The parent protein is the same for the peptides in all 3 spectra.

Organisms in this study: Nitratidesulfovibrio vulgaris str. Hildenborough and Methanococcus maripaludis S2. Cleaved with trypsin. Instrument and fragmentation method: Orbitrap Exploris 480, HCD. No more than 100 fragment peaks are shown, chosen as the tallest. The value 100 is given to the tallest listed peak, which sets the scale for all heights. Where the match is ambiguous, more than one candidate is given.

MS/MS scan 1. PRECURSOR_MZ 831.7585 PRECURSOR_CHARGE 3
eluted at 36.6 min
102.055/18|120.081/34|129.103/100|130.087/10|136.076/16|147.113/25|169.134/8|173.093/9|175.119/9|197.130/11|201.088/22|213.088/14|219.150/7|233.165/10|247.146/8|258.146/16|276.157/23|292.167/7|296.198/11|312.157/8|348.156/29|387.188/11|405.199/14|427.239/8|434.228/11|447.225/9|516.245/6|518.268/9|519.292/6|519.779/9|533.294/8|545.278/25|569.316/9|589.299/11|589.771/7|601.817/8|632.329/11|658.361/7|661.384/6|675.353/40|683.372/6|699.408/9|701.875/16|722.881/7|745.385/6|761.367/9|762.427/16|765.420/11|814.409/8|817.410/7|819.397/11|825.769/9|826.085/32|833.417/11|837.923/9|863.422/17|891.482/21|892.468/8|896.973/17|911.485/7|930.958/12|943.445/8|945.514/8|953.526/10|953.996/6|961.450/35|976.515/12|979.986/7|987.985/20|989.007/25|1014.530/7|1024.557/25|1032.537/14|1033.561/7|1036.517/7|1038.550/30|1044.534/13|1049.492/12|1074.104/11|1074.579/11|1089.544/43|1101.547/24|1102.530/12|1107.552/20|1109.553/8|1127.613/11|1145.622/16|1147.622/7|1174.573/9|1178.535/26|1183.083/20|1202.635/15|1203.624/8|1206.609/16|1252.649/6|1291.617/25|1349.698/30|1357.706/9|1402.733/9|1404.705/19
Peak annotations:
- 102.055: imm(E)
- 129.103: y1-H2O
- 130.087: y1-NH3
- 136.076: imm(Y)
- 147.113: y1
- 258.146: y2-H2O
- 276.157: y2
- 292.167: b2
- 387.188: y3-H2O
- 405.199: y3
- 516.245: b9-H2O 2+
- 519.292: b4
- 545.278: y9 2+
- 589.771: b10 2+
- 601.817: y10 2+
- 632.329: y5
- 658.361: y11 2+
- 722.881: y12 2+
- 761.367: y6
- 819.397: b7
- 826.085: p-NH3 3+
- 837.923: y14 2+
- 930.958: y16 2+
- 943.445: y8-H2O
- 961.450: y8
- 979.986: b17-NH3 2+
- 987.985: y17 2+
- 1036.517: b18-NH3 2+
- 1044.534: y18 2+
- 1049.492: b9
- 1089.544: y9
- 1101.547: y19 2+
- 1109.553: b19 2+
- 1174.573: y20-NH3 2+
- 1178.535: b10
- 1183.083: y20 2+
- 1202.635: y10
- 1291.617: b11
- 1404.705: b12
Best candidate: KYNLNADTEELIKEAENIEEK, probability 0.99
Another precursor seems to contribute: AEFVAALKDSLPDVFETKVSAEK, 3+, precursor 832.12. Ions: b2 201.088, b3 348.156, y4 434.228, b4 447.225, y5 533.294, b6 589.299, y8 891.482, b10 1032.537, y9 1038.550, b11 1145.622, y11 1252.649, y12 1349.698, b13 1357.706

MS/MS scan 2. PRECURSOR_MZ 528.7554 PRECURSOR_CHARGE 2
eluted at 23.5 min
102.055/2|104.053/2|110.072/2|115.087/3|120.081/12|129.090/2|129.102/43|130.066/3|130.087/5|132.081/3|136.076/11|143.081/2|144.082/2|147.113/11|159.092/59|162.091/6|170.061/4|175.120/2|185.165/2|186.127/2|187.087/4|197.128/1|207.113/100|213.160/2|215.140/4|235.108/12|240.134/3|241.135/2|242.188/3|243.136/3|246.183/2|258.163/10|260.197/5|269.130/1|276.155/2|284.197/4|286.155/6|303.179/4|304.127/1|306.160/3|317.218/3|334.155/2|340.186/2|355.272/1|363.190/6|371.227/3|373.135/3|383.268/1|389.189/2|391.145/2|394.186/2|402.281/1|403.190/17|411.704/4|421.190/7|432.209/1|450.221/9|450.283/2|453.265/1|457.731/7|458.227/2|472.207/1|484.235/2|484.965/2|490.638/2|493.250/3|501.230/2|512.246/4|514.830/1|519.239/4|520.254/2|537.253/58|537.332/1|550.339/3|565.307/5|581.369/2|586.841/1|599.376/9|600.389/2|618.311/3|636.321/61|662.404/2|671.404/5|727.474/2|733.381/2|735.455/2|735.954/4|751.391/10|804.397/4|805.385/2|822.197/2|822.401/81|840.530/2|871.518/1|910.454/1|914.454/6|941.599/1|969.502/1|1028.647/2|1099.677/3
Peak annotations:
- 102.055: imm(E)
- 120.081: imm(F)
- 129.102: y1-H2O
- 130.087: y1-NH3
- 147.113: y1
- 159.092: imm(W)
- 207.113: a2
- 235.108: b2
- 258.163: int WV-CO
- 269.130: y5 2+
- 276.155: y2
- 286.155: int WV
- 306.160: int FW-CO
- 334.155: int FW
- 363.190: y3
- 391.145: int SSSE
- 403.190: y7-NH3 2+
- 411.704: y7 2+
- 421.190: b3
- 432.209: y4-H2O
- 450.221: y4
- 519.239: y5-H2O
- 520.254: b4
- 537.253: y5
- 618.311: y6-H2O
- 636.321: y6
- 804.397: y7-H2O
- 822.401: y7
Best candidate: SFWVSSSEK, probability 0.99
Another precursor seems to contribute: IKEIASTLKPLEIK, 3+, precursor 528.33. Ions: b2 242.188, y2 260.197, b3 371.227, y5 599.376, y6 727.474, y8 941.599, y10 1099.677

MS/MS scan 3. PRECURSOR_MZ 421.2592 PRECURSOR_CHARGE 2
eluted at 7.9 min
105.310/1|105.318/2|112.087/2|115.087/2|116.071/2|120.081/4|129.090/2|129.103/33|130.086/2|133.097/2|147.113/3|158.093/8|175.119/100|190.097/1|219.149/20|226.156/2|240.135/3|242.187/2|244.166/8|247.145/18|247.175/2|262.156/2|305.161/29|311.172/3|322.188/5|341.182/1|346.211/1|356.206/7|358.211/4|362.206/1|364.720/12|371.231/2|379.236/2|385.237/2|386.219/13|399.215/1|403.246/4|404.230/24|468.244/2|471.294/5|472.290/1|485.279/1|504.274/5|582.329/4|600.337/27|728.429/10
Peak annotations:
- 129.103: y1-H2O
- 130.086: y1-NH3
- 147.113: y1
- 226.156: y2-H2O
- 242.187: b2
- 244.166: y2
- 341.182: y3-NH3
- 356.206: y6-NH3 2+
- 358.211: y3
- 364.720: y6 2+
- 371.231: b3
- 471.294: y4
- 582.329: y5-H2O
- 600.337: y5
- 728.429: y6
Best candidate: LKEINPK, probability 0.90

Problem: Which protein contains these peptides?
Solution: Conserved hypothetical archaeal protein (MMP0914, Q6LYS4, Methanococcus maripaludis).

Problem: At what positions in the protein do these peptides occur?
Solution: LKEINPK (99-105), SFWVSSSEK (121-129), KYNLNADTEELIKEAENIEEK (192-212).

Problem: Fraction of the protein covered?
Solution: 37 of 235 residues; coverage 16%.